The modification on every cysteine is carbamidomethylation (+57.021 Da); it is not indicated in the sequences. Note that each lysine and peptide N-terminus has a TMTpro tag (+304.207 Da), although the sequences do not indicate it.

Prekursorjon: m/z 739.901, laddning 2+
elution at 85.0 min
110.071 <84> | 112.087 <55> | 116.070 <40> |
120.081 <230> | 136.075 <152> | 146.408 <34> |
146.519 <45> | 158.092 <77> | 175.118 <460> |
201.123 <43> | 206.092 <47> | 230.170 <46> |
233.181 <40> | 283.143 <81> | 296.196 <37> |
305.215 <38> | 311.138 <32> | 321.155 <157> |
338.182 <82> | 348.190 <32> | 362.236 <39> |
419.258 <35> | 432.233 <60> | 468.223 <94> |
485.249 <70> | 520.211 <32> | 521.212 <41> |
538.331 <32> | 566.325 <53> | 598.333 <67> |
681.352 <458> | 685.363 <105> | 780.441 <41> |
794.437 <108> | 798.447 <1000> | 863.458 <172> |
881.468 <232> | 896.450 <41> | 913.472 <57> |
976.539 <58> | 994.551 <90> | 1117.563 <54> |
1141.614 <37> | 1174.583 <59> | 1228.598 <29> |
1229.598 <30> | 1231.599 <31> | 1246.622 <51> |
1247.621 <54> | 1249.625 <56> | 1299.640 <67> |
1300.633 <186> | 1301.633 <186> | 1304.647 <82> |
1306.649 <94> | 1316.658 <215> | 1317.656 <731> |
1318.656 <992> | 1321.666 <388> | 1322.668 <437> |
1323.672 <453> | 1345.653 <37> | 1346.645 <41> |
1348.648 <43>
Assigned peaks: 798.447 = y6, 175.118 = y1, 681.352 = b4, 881.468 = b6, 120.081 = immonium F, 863.458 = b6-H2O, 321.155 = y2-NH3, 136.075 = immonium Y, 794.437 = b5, 685.363 = y5, 468.223 = y3-NH3, 994.551 = b7, 338.182 = y2, 283.143 = int. FY-CO, 158.092 = y1-NH3, 485.249 = y3, 598.333 = y4, 976.539 = b7-H2O, 913.472 = y7, 112.087 = immonium R-NH3, 1117.563 = y9, 566.325 = b3, 201.123 = int. IS, 780.441 = y6-H2O, 896.450 = y7-NH3, 362.236 = b1, 305.215 = tag ion, 1141.614 = b8, 419.258 = b2, 348.190 = int. SLF, 538.331 = a3, 311.138 = int. FY
Proposed peptides:
#1 GGFDISLFYR: 99%
Modifications: only the fixed ones; Explained intensity: 47%; Bonds covered: 9 of 9; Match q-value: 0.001; Source protein: X-ray repair cross-complementing protein 6 (XRCC6, P12956); Position in protein: 209-218; Observed mass: 1477.787 Da

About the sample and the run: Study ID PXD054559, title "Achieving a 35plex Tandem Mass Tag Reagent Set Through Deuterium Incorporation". Material from Homo sapiens was analysed. Sample conditions: material: cells. Digestion: trypsin. The spectra were recorded with HCD fragmentation.